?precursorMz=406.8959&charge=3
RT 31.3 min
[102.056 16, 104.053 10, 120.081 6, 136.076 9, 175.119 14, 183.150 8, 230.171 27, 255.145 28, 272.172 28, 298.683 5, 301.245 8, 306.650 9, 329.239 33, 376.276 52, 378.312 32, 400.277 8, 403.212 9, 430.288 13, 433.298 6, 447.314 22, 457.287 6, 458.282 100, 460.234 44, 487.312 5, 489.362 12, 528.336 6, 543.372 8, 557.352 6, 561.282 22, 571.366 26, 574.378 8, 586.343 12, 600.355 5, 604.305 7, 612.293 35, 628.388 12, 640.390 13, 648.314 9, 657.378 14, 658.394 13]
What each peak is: 102.056 = immonium E, 104.053 = immonium M, 175.119 = y_1, 230.171 = cleaved tag, 255.145 = y_2-NH3, 272.172 = y_2, 301.245 = a_1, 329.239 = b_1, 403.212 = y_3, 430.288 = a_2, 458.282 = b_2, 460.234 = y_4, 543.372 = a_3, 561.282 = y_5, 571.366 = b_3, 640.390 = b_4-H2O, 648.314 = y_6, 658.394 = b_4
Possible sequences: {"[+229.1629]-VELSTGMPR": "confident, 99%"}
Mods: a TMT 6/10/11-plex tag on the N-terminus
Error: +1.5 ppm
Neutral mass: 1217.666 Da
Order not fixed by the main ion series: none

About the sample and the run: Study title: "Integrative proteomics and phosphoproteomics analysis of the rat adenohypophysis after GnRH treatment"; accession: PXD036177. Species sampled: Rattus norvegicus. Recorded for this sample: material: adenohypophysis; multiplexed conditions: negative control and GnRH (gonadorelin) treated. Proteins were subjected to digestion with trypsin. For these measurements the instrument was Q Exactive HF and fragmentation was done by HCD.